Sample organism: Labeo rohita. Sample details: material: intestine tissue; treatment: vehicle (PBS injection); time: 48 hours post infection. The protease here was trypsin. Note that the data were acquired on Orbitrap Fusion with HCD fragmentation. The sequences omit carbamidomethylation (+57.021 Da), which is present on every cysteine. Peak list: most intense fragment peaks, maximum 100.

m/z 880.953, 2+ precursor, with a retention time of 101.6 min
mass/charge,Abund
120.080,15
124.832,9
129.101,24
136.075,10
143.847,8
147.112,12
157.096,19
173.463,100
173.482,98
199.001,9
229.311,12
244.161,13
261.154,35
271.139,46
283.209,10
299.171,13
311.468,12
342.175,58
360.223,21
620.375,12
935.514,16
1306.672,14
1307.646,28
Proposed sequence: (+43.01)-LNALDEQWQFLVNK
Probability: 90%
Close rivals: none
Modified residues: carbamylation on the N-terminus | Matched intensity: 43% | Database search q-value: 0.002 | Observed mass: 1759.891 Da | Order not shown by the fragments: L4-Q9, F10-L11
Peak identities: {"342.175": "b(3)", "271.139": "b(2)", "261.154": "y(2)", "129.101": "a(1)", "360.223": "y(3)", "157.096": "b(1)", "120.080": "Imm-F", "299.171": "int. NAL", "147.112": "y(1)", "620.375": "y(5)"}